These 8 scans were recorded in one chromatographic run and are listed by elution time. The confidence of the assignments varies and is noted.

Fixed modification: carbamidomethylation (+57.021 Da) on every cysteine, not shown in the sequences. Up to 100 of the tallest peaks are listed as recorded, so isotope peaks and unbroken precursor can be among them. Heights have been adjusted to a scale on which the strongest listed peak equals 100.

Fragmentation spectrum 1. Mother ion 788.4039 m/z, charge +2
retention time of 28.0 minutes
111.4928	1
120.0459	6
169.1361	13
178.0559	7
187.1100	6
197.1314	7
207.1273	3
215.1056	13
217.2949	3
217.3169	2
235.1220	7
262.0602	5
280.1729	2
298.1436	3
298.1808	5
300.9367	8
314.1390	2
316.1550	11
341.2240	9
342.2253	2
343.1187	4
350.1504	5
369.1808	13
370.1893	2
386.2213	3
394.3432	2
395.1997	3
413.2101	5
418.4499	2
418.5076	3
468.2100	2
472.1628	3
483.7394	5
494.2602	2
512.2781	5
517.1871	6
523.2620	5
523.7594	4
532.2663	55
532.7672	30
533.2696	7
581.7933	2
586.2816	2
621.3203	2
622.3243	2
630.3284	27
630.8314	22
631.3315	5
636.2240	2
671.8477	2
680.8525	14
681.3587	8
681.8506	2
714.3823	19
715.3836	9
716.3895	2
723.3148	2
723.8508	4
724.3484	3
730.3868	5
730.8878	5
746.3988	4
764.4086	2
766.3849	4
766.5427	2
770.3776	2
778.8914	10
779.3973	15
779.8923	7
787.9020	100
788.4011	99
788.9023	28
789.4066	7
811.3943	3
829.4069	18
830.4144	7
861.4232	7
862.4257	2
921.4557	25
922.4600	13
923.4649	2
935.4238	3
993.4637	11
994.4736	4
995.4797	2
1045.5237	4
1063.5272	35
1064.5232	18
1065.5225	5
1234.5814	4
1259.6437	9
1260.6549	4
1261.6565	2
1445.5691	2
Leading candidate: DVTPVPHN(+0.98)GCRPPK with an M+1 precursor (low)
Annotated peaks:
m/z 341.2240: y3
m/z 714.3823: y6
m/z 829.4069: y7
m/z 483.7394: y8 2+
m/z 1063.5272: y9
m/z 532.2663: y9 2+
m/z 1259.6437: y11
m/z 630.3284: y11 2+
m/z 680.8525: y12 2+
m/z 730.3868: y13 2+
m/z 215.1056: b2
m/z 316.1550: b3
m/z 413.2101: b4
m/z 512.2781: b5
m/z 746.3988: b7
m/z 861.4232: b8
m/z 1234.5814: b11
m/z 671.8477: y12-H2O 2+
m/z 298.1436: b3-H2O
m/z 395.1997: b4-H2O
m/z 187.1100: a2
m/z 778.8914: precursor-H2O 2+
m/z 787.9020: precursor 2+
m/z 169.1361: PV-CO internal
m/z 197.1314: PV internal
m/z 207.1273: PH-CO internal
m/z 235.1220: PH internal
m/z 298.1808: VTP internal
m/z 350.1504: PHN(+0.98) internal
m/z 723.3148: PHN(+0.98)GCR internal
m/z 342.2253: y3 isotope
m/z 532.7672: y9 2+ isotope
m/z 533.2696: y9 2+ 2nd isotope
m/z 630.8314: y11 2+ isotope
m/z 631.3315: y11 2+ 2nd isotope
m/z 681.3587: y12 2+ isotope
m/z 715.3836: y6 isotope
m/z 716.3895: y6 2nd isotope
m/z 730.8878: y13 2+ isotope
m/z 779.3973: precursor-H2O 2+ isotope
m/z 779.8923: precursor-H2O 2+ 2nd isotope
m/z 788.4011: precursor 2+ isotope
m/z 788.9023: precursor 2+ 2nd isotope
m/z 789.4066: precursor 2+ 3rd isotope
m/z 830.4144: y7 isotope
m/z 862.4257: b8 isotope
m/z 1064.5232: y9 isotope
m/z 1065.5225: y9 2nd isotope
m/z 1260.6549: y11 isotope
m/z 1261.6565: y11 2nd isotope

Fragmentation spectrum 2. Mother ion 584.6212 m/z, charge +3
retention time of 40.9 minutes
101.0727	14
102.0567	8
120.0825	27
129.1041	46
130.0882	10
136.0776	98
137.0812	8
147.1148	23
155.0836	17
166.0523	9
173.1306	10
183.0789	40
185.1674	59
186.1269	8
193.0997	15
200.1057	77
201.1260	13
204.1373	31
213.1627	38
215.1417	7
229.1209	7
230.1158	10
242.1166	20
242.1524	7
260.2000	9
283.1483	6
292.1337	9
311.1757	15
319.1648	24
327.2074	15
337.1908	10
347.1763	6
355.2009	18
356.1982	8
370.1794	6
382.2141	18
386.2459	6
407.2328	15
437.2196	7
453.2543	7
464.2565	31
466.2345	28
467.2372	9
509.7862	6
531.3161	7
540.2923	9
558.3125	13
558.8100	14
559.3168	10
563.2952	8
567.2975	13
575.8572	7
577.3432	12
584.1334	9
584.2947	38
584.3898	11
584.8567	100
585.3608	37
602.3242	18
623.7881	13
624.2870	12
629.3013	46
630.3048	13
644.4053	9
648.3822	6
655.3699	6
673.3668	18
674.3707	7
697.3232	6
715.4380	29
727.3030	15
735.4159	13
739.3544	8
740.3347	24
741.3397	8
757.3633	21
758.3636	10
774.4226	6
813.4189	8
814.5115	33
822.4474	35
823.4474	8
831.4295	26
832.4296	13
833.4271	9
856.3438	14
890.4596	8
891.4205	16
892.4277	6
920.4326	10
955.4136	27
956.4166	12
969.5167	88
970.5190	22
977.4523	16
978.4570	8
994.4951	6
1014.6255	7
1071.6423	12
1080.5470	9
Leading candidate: KSGISEATGYQYFDGK with an M+1 precursor (high)
PTMs: none
Chemical formula: C78H115N19O27
Calculated mass: 1749.8210 Da
Cleavages seen: 11 of 15
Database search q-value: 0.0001
Protein: XRE family transcriptional regulator (RAK27_17055, A0AAW9K3F9)
Annotated peaks:
m/z 147.1148: y1
m/z 204.1373: y2
m/z 319.1648: y3
m/z 466.2345: y4
m/z 629.3013: y5
m/z 757.3633: y6
m/z 920.4326: y7
m/z 977.4523: y8
m/z 386.2459: b4
m/z 602.3242: b6
m/z 673.3668: b7
m/z 774.4226: b8
m/z 831.4295: b9
m/z 994.4951: b10
m/z 129.1041: y1-H2O
m/z 130.0882: y1-NH3
m/z 186.1269: y2-H2O
m/z 739.3544: y6-H2O
m/z 740.3347: y6-NH3
m/z 370.1794: y6-H2O 2+
m/z 813.4189: b9-H2O
m/z 230.1158: ATG internal
m/z 101.0727: Q immonium
m/z 102.0567: E immonium
m/z 120.0825: F immonium
m/z 136.0776: Y immonium
m/z 137.0812: Y immonium isotope
m/z 467.2372: y4 isotope
m/z 630.3048: y5 isotope
m/z 674.3707: b7 isotope
m/z 741.3397: y6-NH3 isotope
m/z 758.3636: y6 isotope
m/z 832.4296: b9 isotope
m/z 833.4271: b9 2nd isotope
m/z 978.4570: y8 isotope

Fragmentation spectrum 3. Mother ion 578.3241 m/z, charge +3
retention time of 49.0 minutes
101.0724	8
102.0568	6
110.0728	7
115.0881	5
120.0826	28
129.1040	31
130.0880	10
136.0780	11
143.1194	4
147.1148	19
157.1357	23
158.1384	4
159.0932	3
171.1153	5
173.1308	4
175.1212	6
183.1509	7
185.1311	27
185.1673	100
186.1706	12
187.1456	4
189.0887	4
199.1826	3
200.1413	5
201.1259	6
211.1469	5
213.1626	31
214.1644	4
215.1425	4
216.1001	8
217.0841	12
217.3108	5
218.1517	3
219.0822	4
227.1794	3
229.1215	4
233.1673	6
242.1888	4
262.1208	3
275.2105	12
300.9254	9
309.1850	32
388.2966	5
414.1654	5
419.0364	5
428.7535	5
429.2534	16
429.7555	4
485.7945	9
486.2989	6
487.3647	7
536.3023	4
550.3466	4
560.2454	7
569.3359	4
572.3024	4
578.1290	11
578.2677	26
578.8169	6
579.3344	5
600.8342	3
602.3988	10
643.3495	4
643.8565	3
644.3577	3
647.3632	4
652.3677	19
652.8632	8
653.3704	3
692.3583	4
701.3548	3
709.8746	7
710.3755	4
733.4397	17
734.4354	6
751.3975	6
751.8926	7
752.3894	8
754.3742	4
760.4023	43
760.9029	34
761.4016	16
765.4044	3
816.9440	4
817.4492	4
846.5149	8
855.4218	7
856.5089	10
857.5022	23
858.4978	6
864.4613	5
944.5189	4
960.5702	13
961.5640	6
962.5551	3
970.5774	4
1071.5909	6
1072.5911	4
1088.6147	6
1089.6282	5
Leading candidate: VITDSQQNLMDVLKK with an M+1 precursor (high)
PTMs: none
Chemical formula: C74H130N20O25S
Calculated mass: 1730.9237 Da
Cleavages seen: 13 of 14
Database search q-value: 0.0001
Protein: PTS sugar transporter subunit IIB (RAK27_14610, A0AAW9K9T7)
Annotated peaks:
m/z 147.1148: y1
m/z 275.2105: y2
m/z 388.2966: y3
m/z 487.3647: y4
m/z 602.3988: y5
m/z 733.4397: y6
m/z 846.5149: y7
m/z 960.5702: y8
m/z 1088.6147: y9
m/z 652.3677: y11 2+
m/z 709.8746: y12 2+
m/z 760.4023: y13 2+
m/z 816.9440: y14 2+
m/z 213.1626: b2
m/z 129.1040: y1-H2O
m/z 130.0880: y1-NH3
m/z 1071.5909: y9-NH3
m/z 536.3023: y9-NH3 2+
m/z 643.3495: y11-H2O 2+
m/z 701.3548: y12-NH3 2+
m/z 751.3975: y13-H2O 2+
m/z 751.8926: y13-NH3 2+
m/z 754.3742: b7-H2O
m/z 185.1673: a2
m/z 572.3024: precursor-NH3 3+
m/z 187.1456: IT-CO internal
m/z 189.0887: TD-CO internal
m/z 215.1425: IT internal
m/z 216.1001: SQ internal
m/z 217.0841: TD internal
m/z 242.1888: LK internal
m/z 101.0724: Q immonium
m/z 186.1706: a2 isotope
m/z 214.1644: b2 isotope
m/z 643.8565: y11-H2O 2+ isotope
m/z 644.3577: y11-H2O 2+ 2nd isotope
m/z 652.8632: y11 2+ isotope
m/z 653.3704: y11 2+ 2nd isotope
m/z 710.3755: y12 2+ isotope
m/z 752.3894: y13-NH3 2+ isotope
m/z 760.9029: y13 2+ isotope
m/z 761.4016: y13 2+ 2nd isotope
m/z 817.4492: y14 2+ isotope
m/z 1072.5911: y9-NH3 isotope

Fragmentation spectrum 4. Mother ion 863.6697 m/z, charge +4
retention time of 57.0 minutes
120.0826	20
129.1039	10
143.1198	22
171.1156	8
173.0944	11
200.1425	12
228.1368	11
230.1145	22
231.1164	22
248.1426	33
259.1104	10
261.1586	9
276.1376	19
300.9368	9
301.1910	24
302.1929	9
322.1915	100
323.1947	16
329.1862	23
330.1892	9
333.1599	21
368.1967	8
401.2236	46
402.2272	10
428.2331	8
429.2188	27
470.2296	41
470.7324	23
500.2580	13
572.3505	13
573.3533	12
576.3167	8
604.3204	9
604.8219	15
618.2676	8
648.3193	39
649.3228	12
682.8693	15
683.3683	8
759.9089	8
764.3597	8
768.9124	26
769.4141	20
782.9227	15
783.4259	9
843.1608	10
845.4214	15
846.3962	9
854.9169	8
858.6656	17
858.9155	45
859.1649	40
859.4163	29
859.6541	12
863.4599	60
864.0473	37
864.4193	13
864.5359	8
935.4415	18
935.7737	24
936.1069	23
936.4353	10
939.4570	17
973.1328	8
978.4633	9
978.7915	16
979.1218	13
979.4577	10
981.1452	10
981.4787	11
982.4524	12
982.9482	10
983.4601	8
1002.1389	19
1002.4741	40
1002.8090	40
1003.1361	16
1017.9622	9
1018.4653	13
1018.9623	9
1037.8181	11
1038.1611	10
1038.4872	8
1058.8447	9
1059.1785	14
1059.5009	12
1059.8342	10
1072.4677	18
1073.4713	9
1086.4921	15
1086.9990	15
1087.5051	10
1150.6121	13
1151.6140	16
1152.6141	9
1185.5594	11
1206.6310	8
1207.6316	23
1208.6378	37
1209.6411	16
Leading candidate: EFGIAEGLM(+15.99)TTIHAYTGDQMTLDGPHPGGDFR with an M+1 precursor (fairly high)
PTMs: oxidation on M9
Chemical formula: C150H224N40O50S2
Calculated mass: 3449.5656 Da
Cleavages seen: 12 of 31
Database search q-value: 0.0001
Protein: Glyceraldehyde-3-phosphate dehydrogenase (gap, A0AAW9JVP1)
Annotated peaks:
m/z 322.1915: y2
m/z 276.1376: y5 2+
m/z 648.3193: y6
m/z 939.4570: y9
m/z 470.2296: y9 2+
m/z 764.3597: y14 2+
m/z 982.4524: y18 2+
m/z 1017.9622: y19 2+
m/z 1086.4921: y20 2+
m/z 935.4415: y26 3+
m/z 978.4633: y27 3+
m/z 1002.1389: y28 3+
m/z 1058.8447: y30 3+
m/z 259.1104: b2-H2O
m/z 429.2188: b4-H2O
m/z 500.2580: b5-H2O
m/z 858.9155: precursor-H2O 4+
m/z 859.1649: precursor-NH3 4+
m/z 120.0826: F immonium
m/z 323.1947: y2 isotope
m/z 470.7324: y9 2+ isotope
m/z 649.3228: y6 isotope
m/z 859.4163: precursor-NH3 4+ isotope
m/z 935.7737: y26 3+ isotope
m/z 936.1069: y26 3+ 2nd isotope
m/z 936.4353: y26 3+ 3rd isotope
m/z 978.7915: y27 3+ isotope
m/z 979.1218: y27 3+ 2nd isotope
m/z 979.4577: y27 3+ 3rd isotope
m/z 982.9482: y18 2+ isotope
m/z 1002.4741: y28 3+ isotope
m/z 1002.8090: y28 3+ 2nd isotope
m/z 1003.1361: y28 3+ 3rd isotope
m/z 1018.4653: y19 2+ isotope
m/z 1018.9623: y19 2+ 2nd isotope
m/z 1059.1785: y30 3+ isotope
m/z 1086.9990: y20 2+ isotope
m/z 1087.5051: y20 2+ 2nd isotope

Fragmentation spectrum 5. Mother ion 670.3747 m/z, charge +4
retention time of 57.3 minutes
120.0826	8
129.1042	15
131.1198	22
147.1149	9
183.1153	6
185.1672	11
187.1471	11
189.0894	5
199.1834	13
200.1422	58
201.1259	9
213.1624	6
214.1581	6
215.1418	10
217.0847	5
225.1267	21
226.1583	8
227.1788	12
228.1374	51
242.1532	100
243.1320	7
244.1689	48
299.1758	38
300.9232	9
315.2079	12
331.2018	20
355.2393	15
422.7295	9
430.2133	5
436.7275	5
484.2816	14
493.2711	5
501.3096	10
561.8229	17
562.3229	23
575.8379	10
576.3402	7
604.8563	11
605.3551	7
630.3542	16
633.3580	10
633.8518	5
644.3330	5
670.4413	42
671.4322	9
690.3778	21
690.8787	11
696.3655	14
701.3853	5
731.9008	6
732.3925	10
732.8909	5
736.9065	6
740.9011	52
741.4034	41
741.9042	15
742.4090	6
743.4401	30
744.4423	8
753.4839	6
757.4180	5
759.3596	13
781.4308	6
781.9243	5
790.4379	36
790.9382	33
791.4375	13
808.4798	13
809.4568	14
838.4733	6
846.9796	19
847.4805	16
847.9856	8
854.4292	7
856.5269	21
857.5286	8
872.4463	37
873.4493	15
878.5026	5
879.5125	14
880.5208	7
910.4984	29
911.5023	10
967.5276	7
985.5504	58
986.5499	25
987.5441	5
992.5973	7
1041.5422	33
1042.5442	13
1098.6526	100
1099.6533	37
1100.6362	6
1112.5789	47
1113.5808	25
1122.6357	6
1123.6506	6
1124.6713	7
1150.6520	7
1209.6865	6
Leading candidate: LDKDTEGLLLVTNDGTLAHNLLSPK with an M+1 precursor (high)
PTMs: none
Chemical formula: C117H197N31O40
Calculated mass: 2676.4334 Da
Cleavages seen: 14 of 24
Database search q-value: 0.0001
Protein: Pseudouridine synthase (RAK27_15470, A0AAW9K751)
Annotated peaks:
m/z 147.1149: y1
m/z 244.1689: y2
m/z 331.2018: y3
m/z 808.4798: y7
m/z 879.5125: y8
m/z 992.5973: y9
m/z 575.8379: y11 2+
m/z 633.3580: y12 2+
m/z 690.3778: y13 2+
m/z 740.9011: y14 2+
m/z 790.4379: y15 2+
m/z 846.9796: y16 2+
m/z 759.3596: b7
m/z 872.4463: b8
m/z 436.7275: b8 2+
m/z 493.2711: b9 2+
m/z 129.1042: y1-H2O
m/z 226.1583: y2-H2O
m/z 731.9008: y14-H2O 2+
m/z 732.3925: y14-NH3 2+
m/z 781.4308: y15-H2O 2+
m/z 838.4733: y16-NH3 2+
m/z 854.4292: b8-H2O
m/z 967.5276: b9-H2O
m/z 201.1259: a2
m/z 576.3402: y11 2+ isotope
m/z 690.8787: y13 2+ isotope
m/z 732.8909: y14-NH3 2+ isotope
m/z 741.4034: y14 2+ isotope
m/z 741.9042: y14 2+ 2nd isotope
m/z 742.4090: y14 2+ 3rd isotope
m/z 790.9382: y15 2+ isotope
m/z 791.4375: y15 2+ 2nd isotope
m/z 847.4805: y16 2+ isotope
m/z 847.9856: y16 2+ 2nd isotope
m/z 873.4493: b8 isotope
m/z 880.5208: y8 isotope

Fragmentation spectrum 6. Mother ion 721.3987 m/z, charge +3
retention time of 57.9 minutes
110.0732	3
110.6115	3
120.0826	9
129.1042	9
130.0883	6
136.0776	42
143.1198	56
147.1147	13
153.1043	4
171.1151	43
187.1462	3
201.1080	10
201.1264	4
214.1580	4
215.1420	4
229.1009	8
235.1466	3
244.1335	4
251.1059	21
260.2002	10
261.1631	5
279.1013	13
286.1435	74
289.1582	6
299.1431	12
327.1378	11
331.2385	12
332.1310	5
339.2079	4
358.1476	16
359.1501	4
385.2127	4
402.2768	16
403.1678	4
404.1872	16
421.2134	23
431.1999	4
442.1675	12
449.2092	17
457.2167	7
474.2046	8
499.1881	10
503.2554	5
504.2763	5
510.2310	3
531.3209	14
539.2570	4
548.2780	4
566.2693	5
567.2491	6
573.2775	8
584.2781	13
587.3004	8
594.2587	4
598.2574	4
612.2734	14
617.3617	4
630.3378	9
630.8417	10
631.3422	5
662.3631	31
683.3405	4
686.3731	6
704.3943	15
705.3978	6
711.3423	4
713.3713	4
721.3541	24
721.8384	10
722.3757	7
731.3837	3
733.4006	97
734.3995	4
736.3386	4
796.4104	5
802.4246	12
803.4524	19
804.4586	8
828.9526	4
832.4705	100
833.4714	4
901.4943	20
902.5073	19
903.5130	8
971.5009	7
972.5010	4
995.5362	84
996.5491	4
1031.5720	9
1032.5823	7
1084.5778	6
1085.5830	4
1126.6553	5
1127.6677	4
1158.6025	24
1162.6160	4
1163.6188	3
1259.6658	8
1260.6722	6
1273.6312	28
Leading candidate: KTQLMEAVPMEVVSIDLEK with an M+2 precursor (fairly high)
PTMs: none
Chemical formula: C94H162N22O31S2
Calculated mass: 2159.1218 Da
Cleavages seen: 10 of 18
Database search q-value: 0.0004
Protein: Zinc metalloprotease (rseP, A0AAW9JS65)
Annotated peaks:
m/z 147.1147: y1
m/z 504.2763: y4
m/z 617.3617: y5
m/z 704.3943: y6
m/z 803.4524: y7
m/z 1031.5720: y9
m/z 1162.6160: y10
m/z 1259.6658: y11
m/z 630.3378: y11 2+
m/z 731.3837: b6
m/z 802.4246: b7
m/z 901.4943: b8
m/z 828.9526: b15 2+
m/z 129.1042: y1-H2O
m/z 130.0883: y1-NH3
m/z 686.3731: y6-H2O
m/z 713.3713: b6-H2O
m/z 630.8417: y11 2+ isotope
m/z 631.3422: y11 2+ 2nd isotope
m/z 705.3978: y6 isotope
m/z 804.4586: y7 isotope
m/z 1032.5823: y9 isotope
m/z 1163.6188: y10 isotope
m/z 1260.6722: y11 isotope

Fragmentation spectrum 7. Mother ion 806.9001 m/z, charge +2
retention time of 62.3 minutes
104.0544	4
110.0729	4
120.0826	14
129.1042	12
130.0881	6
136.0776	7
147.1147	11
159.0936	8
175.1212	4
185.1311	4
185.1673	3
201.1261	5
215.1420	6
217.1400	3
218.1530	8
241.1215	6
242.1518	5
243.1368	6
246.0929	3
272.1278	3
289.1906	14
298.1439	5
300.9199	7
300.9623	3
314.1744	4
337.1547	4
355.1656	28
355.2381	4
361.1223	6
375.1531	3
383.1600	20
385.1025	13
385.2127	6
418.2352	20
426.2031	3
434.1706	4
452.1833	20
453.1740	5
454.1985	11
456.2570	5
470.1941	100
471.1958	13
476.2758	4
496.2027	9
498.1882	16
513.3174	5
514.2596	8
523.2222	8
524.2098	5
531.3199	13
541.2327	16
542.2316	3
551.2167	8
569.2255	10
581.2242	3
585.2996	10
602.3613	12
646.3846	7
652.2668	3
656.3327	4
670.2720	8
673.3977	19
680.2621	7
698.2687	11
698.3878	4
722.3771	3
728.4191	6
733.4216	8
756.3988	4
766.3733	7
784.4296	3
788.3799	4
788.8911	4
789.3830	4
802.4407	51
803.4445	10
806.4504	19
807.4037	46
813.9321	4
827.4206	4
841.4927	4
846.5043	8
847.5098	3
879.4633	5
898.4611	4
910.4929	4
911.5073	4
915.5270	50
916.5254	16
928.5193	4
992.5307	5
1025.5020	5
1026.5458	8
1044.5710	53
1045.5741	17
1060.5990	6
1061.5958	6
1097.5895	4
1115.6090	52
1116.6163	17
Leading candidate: DGN(-17.03)DLAEIEAAIEAAK (medium)
Annotated peaks:
m/z 147.1147: y1
m/z 218.1530: y2
m/z 289.1906: y3
m/z 418.2352: y4
m/z 531.3199: y5
m/z 602.3613: y6
m/z 673.3977: y7
m/z 802.4407: y8
m/z 915.5270: y9
m/z 1044.5710: y10
m/z 1115.6090: y11
m/z 385.1025: b4
m/z 498.1882: b5
m/z 569.2255: b6
m/z 698.2687: b7
m/z 129.1042: y1-H2O
m/z 130.0881: y1-NH3
m/z 201.1261: y2-NH3
m/z 784.4296: y8-H2O
m/z 1097.5895: y11-H2O
m/z 551.2167: b6-H2O
m/z 680.2621: b7-H2O
m/z 470.1941: a5
m/z 541.2327: a6
m/z 670.2720: a7
m/z 185.1311: LA internal
m/z 215.1420: EI-CO internal
m/z 243.1368: EI internal
m/z 272.1278: EAA internal
m/z 314.1744: LAE internal
m/z 383.1600: GN(-17.03)DL internal
m/z 385.2127: IEAA internal
m/z 471.1958: a5 isotope
m/z 542.2316: a6 isotope
m/z 803.4445: y8 isotope
m/z 916.5254: y9 isotope
m/z 1045.5741: y10 isotope
m/z 1116.6163: y11 isotope

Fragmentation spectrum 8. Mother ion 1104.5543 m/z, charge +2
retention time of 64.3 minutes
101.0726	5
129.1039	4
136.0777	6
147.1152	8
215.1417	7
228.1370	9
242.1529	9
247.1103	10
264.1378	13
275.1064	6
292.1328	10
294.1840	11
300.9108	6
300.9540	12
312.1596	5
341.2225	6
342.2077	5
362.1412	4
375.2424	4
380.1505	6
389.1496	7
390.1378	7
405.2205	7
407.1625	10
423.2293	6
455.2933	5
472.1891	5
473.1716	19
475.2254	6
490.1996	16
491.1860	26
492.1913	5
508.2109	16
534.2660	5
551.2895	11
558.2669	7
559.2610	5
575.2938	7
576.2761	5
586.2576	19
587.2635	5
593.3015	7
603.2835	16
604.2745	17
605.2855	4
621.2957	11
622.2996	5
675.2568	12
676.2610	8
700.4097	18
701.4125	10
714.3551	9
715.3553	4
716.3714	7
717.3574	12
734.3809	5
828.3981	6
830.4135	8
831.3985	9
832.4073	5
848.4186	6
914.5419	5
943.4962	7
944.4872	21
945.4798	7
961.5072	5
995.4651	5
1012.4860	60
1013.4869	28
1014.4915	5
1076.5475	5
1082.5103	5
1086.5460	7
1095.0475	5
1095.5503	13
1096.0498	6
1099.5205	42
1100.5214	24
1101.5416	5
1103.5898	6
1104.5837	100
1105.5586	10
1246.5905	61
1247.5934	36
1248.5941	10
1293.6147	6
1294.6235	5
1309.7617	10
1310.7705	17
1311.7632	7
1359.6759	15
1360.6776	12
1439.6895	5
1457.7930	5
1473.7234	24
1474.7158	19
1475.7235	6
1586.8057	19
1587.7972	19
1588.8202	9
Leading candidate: QYDTILNIFSPSNYQEFK with an M+1 precursor (medium); alternatively QYDTLLNIFSPSNYQEFK with an M+1 precursor (very low)
Annotated peaks, assuming the first:
m/z 147.1152: y1
m/z 294.1840: y2
m/z 423.2293: y3
m/z 551.2895: y4
m/z 714.3551: y5
m/z 828.3981: y6
m/z 1012.4860: y8
m/z 1099.5205: y9
m/z 1246.5905: y10
m/z 1359.6759: y11
m/z 1473.7234: y12
m/z 1586.8057: y13
m/z 292.1328: b2
m/z 407.1625: b3
m/z 508.2109: b4
m/z 621.2957: b5
m/z 734.3809: b6
m/z 848.4186: b7
m/z 961.5072: b8
m/z 129.1039: y1-H2O
m/z 405.2205: y3-H2O
m/z 534.2660: y4-NH3
m/z 995.4651: y8-NH3
m/z 275.1064: b2-NH3
m/z 389.1496: b3-H2O
m/z 390.1378: b3-NH3
m/z 490.1996: b4-H2O
m/z 491.1860: b4-NH3
m/z 603.2835: b5-H2O
m/z 604.2745: b5-NH3
m/z 716.3714: b6-H2O
m/z 717.3574: b6-NH3
m/z 830.4135: b7-H2O
m/z 831.3985: b7-NH3
m/z 943.4962: b8-H2O
m/z 944.4872: b8-NH3
m/z 101.0726: a1
m/z 264.1378: a2
m/z 593.3015: a5
m/z 1095.0475: precursor-H2O 2+
m/z 215.1417: TI internal
m/z 228.1370: LN internal
m/z 341.2225: ILN internal
m/z 362.1412: YDT-H2O internal
m/z 380.1505: YDT internal
m/z 136.0777: Y immonium
m/z 492.1913: b4-NH3 isotope
m/z 622.2996: b5 isotope
m/z 715.3553: y5 isotope
m/z 832.4073: b7-NH3 isotope
m/z 1013.4869: y8 isotope
m/z 1014.4915: y8 2nd isotope
m/z 1095.5503: precursor-H2O 2+ isotope
m/z 1096.0498: precursor-H2O 2+ 2nd isotope
m/z 1100.5214: y9 isotope
m/z 1247.5934: y10 isotope
m/z 1248.5941: y10 2nd isotope
m/z 1360.6776: y11 isotope
m/z 1474.7158: y12 isotope
m/z 1475.7235: y12 2nd isotope
m/z 1587.7972: y13 isotope

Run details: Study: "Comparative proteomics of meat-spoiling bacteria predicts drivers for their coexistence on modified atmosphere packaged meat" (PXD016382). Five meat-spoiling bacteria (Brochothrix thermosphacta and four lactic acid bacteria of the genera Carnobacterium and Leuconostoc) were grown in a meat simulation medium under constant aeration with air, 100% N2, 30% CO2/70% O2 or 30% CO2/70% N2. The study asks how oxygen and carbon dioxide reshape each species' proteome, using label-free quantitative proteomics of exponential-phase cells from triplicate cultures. Sample conditions: material: bacterial cells; medium: meat simulation medium; time: exponential growth phase. Protease for the digest: trypsin. Mass spectrometer: Q Exactive HF-X. Fragmentation method: HCD.